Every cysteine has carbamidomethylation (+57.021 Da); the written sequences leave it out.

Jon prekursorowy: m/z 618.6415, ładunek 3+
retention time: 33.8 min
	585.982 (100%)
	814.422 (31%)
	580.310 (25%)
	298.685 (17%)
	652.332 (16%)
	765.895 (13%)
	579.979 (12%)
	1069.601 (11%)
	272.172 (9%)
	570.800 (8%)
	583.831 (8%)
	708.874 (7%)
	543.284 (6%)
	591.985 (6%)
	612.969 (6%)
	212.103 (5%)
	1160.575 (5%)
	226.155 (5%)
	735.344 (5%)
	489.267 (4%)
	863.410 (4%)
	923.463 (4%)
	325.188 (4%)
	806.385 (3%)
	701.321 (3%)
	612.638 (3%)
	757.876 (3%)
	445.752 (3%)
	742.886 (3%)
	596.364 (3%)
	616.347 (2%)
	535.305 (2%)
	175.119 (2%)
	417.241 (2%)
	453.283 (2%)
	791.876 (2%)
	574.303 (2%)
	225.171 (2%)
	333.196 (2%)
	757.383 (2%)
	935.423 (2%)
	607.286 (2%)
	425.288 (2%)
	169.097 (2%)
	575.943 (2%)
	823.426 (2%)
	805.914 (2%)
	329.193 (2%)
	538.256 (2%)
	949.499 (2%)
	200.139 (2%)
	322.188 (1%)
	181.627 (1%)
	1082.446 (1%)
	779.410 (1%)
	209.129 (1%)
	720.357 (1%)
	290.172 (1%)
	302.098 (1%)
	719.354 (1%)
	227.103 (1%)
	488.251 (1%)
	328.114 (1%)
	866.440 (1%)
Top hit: KPNIYYSGPAS(ph)PARPR - very strong, 98%
Molecular formula: C80H125N24O25P | Precursor neutral mass: 1852.903 Da | Residues the ladder does not order: N3-I4, P9-S11, P12-R14
Annotation:
	585.982 (100%) = prec-H3PO4+++
	814.422 (31%) = y15-H3PO4++
	580.310 (25%) = ?
	298.685 (17%) = y5++
	652.332 (16%) = y12-H3PO4++
	765.895 (13%) = y14-H3PO4++
	579.979 (12%) = ?
	1069.601 (11%) = ?
	272.172 (9%) = y2
	570.800 (8%) = y11-H3PO4++
	583.831 (8%) = ?
	708.874 (7%) = y13-H3PO4++
	543.284 (6%) = ?
	591.985 (6%) = ?
	612.969 (6%) = prec-NH3+++
	212.103 (5%) = internal-PN
	1160.575 (5%) = b11-H3PO4
	226.155 (5%) = b2
	735.344 (5%) = ?
	489.267 (4%) = y10-H3PO4++
	863.410 (4%) = y15++
	923.463 (4%) = b8
	325.188 (4%) = internal-PNI
	806.385 (3%) = ?
	701.321 (3%) = y12++
	612.638 (3%) = prec-H2O+++
	757.876 (3%) = ?
	445.752 (3%) = y9-H3PO4++
	742.886 (3%) = b14-H3PO4++
	596.364 (3%) = y5
	616.347 (2%) = b5
	535.305 (2%) = ?
	175.119 (2%) = y1
	417.241 (2%) = y8-H3PO4++
	453.283 (2%) = b4
	791.876 (2%) = b14++
	574.303 (2%) = ?
	225.171 (2%) = ?
	333.196 (2%) = y6-H3PO4++
	757.383 (2%) = ?
	935.423 (2%) = ?
	607.286 (2%) = ?
	425.288 (2%) = a4
	169.097 (2%) = internal-PA
	575.943 (2%) = y15+++
	823.426 (2%) = ?
	805.914 (2%) = ?
	329.193 (2%) = ?
	538.256 (2%) = y10++
	949.499 (2%) = ?
	200.139 (2%) = ?
	322.188 (1%) = b3-H2O
	181.627 (1%) = ?
	1082.446 (1%) = ?
	779.410 (1%) = b6
	209.129 (1%) = b2-NH3
	720.357 (1%) = ?
	290.172 (1%) = y5-NH3++
	302.098 (1%) = ?
	719.354 (1%) = ?
	227.103 (1%) = ?
	488.251 (1%) = internal-PNIY
	328.114 (1%) = ?
	866.440 (1%) = b7

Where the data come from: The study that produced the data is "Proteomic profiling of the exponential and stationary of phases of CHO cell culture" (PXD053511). Species sampled: Cricetulus griseus. The sample: strain: CHO-K1GS (non-antibody producing); material: cell pellet; medium: CD FortiCHO with 4 mM L-glutamine; treatment: cycloheximide before harvest; dose: 100 µg/ml for 5 min; time: 96 h (exponential phase). The proteins had been digested by trypsin. Setup: Orbitrap Eclipse, HCD.